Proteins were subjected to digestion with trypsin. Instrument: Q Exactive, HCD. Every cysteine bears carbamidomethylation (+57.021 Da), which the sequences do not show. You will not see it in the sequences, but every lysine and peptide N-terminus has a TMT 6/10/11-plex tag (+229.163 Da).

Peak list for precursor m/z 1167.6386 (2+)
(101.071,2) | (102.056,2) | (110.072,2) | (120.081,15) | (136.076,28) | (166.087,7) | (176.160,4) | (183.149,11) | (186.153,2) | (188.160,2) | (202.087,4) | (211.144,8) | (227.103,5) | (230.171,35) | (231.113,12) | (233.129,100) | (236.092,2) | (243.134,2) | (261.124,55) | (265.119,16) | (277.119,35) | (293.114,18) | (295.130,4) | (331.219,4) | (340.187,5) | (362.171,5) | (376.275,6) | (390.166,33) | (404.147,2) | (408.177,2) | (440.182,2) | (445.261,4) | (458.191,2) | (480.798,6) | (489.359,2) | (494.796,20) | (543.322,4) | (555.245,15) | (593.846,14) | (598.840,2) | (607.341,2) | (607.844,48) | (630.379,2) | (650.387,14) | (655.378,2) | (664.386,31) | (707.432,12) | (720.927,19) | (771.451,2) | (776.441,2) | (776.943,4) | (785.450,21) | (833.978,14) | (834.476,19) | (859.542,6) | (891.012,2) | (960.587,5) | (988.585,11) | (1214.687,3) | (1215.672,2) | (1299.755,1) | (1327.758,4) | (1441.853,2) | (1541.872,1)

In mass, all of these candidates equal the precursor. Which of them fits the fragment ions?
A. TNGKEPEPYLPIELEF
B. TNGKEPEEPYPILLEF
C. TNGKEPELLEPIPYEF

Answer: C, TNGKEPELLEPIPYEF.

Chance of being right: 99%
Fragment assignments: 102.056 -> imm E, 120.081 -> imm F, 136.076 -> imm Y, 166.087 -> y_1+, 230.171 -> intact tag, 277.119 -> y_2-H2O+, 295.130 -> y_2+, 331.219 -> b_1+, 340.187 -> PEL internal, 390.166 -> PYE internal, 440.182 -> y_3-H2O+, 445.261 -> b_2+, 458.191 -> y_3+, 555.245 -> y_4+, 655.378 -> b_8-H2O++, 664.386 -> b_8++, 720.927 -> b_9++, 776.441 -> b_10-H2O++, 776.943 -> b_10-NH3++, 785.450 -> b_10++, 833.978 -> b_11++, 834.476 -> b_11++ M+1, 859.542 -> b_4+, 960.587 -> a_5+, 988.585 -> b_5+, 1214.687 -> b_7+, 1327.758 -> b_8+